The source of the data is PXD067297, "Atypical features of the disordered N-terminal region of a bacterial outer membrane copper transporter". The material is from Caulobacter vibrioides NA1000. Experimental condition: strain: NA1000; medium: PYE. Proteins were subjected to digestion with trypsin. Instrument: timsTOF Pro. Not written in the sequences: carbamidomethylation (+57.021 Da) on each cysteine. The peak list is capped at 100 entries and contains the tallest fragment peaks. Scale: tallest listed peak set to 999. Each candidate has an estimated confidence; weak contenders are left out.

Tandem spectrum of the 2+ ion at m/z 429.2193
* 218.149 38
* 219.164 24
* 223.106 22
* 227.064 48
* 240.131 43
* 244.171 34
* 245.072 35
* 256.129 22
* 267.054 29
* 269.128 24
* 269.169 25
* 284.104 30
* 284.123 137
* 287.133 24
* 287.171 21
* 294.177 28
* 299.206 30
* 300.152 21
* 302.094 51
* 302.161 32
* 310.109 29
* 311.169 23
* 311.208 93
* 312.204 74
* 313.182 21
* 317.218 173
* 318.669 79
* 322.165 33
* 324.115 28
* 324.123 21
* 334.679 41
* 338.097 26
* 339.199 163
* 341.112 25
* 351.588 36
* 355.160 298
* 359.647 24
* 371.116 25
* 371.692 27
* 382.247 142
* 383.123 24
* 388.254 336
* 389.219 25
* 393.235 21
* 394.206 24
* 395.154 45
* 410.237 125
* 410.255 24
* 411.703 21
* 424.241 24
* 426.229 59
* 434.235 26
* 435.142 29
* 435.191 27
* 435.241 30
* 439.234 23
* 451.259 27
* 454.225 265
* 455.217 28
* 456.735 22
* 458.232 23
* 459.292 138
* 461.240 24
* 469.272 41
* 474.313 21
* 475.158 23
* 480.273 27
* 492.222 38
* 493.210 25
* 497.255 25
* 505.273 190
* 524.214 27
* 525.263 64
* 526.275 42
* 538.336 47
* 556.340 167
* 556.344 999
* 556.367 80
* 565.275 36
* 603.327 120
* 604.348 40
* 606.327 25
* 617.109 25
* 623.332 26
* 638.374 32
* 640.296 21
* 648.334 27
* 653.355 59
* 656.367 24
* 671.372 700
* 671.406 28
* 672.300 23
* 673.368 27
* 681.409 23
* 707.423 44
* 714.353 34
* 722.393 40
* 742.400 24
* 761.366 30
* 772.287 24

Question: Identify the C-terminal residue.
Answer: K (lysine).

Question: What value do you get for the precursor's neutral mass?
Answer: 856.424 Da, obtained as 2 × (m/z − 1.00728).

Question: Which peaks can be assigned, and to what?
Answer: 218.149 y2, 317.218 y3, 388.254 y4, 459.292 y5, 556.344 y6, 671.372 y7, 302.094 b3, 640.296 b7, 299.206 y3-H2O, 653.355 y7-H2O, 284.123 internal DPA, 355.160 internal DPAA, 410.237 internal PAAVA

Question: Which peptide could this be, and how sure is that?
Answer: GEDPAAVAK
How sure: secure

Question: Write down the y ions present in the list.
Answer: y2, y3, y4, y5, y6 and y7.

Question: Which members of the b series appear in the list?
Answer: b3 and b7.

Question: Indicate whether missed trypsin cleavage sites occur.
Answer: Zero.

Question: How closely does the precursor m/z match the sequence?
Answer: The calculated m/z equals 429.2218; accordingly, the error equals -5.8 ppm.